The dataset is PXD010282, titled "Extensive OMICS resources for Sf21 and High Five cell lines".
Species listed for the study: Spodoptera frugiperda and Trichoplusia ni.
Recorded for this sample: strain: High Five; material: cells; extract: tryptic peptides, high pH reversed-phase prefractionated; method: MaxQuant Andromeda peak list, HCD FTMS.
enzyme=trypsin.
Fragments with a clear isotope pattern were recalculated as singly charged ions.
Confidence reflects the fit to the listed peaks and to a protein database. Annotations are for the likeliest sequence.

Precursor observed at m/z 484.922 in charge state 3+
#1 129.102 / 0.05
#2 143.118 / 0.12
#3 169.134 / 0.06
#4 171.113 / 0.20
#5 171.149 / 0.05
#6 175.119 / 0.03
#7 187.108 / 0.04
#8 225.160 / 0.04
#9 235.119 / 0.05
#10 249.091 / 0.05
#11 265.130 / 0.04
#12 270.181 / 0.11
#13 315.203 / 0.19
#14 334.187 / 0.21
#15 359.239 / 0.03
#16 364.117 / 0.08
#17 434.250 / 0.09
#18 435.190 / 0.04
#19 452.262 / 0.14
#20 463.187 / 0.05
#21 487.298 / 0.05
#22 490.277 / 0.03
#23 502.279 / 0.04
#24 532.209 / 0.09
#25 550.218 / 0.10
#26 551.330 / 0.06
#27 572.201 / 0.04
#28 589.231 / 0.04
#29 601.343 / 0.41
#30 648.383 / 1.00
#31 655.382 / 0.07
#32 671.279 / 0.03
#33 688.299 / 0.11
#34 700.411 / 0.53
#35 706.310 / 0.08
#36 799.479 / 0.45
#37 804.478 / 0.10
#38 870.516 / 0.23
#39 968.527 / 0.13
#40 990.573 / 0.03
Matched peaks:
- y1-H2O, 129.102
- b2, 249.091
- y3, 315.203
- internal PVH, 334.187
- b3, 364.117
- y4-H2O, 434.250
- a4, 435.190
- y4, 452.262
- b4, 463.187
- internal PVHPA, 502.279
- b5-H2O, 532.209
- b5, 550.218
- y5, 551.330
- y6, 648.383
- b7-H2O, 688.299
- b7, 706.310
- y8, 804.478
- y10, 990.573
Best candidate: TM(+15.99)DVSVGVPVHPAK
Est. probability: 99%
Alternative assignments: none close
Mods: oxidation on M2
Theoretical neutral mass: 1451.7443 Da
Share of listed intensity explained: 47%
Bonds covered: 10 of 13
Stretches of unproven order: T1-M2, P12-K14